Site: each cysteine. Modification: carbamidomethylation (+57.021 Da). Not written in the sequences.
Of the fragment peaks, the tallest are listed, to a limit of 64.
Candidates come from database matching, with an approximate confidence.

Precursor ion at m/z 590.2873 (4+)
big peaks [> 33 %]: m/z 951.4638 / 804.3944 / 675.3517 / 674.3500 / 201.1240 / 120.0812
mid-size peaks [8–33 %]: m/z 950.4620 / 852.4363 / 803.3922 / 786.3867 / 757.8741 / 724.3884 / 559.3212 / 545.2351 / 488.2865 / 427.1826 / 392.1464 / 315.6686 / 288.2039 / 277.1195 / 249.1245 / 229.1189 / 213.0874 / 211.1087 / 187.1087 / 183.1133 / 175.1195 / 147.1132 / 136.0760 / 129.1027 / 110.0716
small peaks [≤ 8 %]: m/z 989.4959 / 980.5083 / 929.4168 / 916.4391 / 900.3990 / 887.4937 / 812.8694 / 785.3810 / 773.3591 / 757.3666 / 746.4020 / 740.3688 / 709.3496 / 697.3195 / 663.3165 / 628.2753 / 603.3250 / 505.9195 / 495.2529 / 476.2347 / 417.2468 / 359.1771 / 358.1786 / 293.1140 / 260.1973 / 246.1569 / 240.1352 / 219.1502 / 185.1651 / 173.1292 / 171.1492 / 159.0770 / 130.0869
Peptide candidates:
#1 GPKM(ox)DIDAPDVDVHGPDWHLK [90%]
Molecular formula: C104H156N28O33S
Calculated monoisotopic mass: 2357.1110 Da
Error: +3.8 ppm
Share of listed intensity explained: 13%
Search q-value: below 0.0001
Source protein: Neuroblast differentiation-associated protein AHNAK (AHNAK, Q09666)
Position in protein: 2027-2047
Species: Homo sapiens
Precursor neutral mass: 2357.120 Da
Residues whose order the peaks leave open: G1-D5, I6-D7, D10-V13, G15-H19
Ions assigned: 110.0716 immonium H; 129.1027 y(1)-H2O; 130.0869 y(1)-NH3; 147.1132 y(1); 260.1973 y(2); 495.2529 y(8)^2+; 545.2351 b(5); 709.3496 y(12)^2+; 757.8741 y(13)^2+; 773.3591 b(7); 852.4363 y(7); 989.4959 y(8)

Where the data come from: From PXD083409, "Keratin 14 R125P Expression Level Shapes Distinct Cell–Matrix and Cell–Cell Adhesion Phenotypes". The analysed material came from Homo sapiens. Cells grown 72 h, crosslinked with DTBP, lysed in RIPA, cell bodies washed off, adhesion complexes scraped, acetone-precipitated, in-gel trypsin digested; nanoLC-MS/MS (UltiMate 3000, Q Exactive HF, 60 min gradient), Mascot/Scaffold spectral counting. Recorded for this sample: material: integrin adhesion complexes from keratinocytes; time: 72 h culture; extract: DTBP-crosslinked integrin adhesion complex isolation, in-gel trypsin digestion. The digesting enzyme was trypsin. Tandem mass spectra were obtained on Q Exactive HF.